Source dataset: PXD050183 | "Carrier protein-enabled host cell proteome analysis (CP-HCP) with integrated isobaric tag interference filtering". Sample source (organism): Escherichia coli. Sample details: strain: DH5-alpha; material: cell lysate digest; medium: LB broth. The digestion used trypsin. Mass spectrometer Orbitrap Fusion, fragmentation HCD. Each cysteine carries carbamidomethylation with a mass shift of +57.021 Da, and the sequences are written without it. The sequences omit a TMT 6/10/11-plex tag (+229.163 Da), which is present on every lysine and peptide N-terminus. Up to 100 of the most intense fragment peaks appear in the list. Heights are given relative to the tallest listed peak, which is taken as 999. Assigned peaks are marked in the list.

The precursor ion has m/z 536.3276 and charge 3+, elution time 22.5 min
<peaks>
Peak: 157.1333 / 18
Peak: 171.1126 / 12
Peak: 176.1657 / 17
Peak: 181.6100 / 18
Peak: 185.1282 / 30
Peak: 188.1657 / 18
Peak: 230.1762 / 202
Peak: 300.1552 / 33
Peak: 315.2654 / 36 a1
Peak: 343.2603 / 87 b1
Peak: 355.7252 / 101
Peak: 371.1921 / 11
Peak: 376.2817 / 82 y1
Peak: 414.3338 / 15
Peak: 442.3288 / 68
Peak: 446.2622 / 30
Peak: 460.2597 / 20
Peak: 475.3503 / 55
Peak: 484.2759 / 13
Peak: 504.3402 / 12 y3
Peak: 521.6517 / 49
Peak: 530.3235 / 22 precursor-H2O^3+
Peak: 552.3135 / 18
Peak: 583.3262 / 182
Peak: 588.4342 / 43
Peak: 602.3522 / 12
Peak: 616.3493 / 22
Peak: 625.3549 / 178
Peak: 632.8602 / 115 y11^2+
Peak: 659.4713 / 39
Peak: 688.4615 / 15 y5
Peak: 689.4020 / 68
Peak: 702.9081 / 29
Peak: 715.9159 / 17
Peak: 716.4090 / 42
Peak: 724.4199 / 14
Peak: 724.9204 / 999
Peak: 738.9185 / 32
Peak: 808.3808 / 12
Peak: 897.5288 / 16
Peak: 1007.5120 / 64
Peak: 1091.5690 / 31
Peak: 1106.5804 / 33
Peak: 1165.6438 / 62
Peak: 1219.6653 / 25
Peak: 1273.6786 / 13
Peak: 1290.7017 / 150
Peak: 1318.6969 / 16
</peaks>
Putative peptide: LTGAISM[Oxidation]AIGAK
Probability: 0.30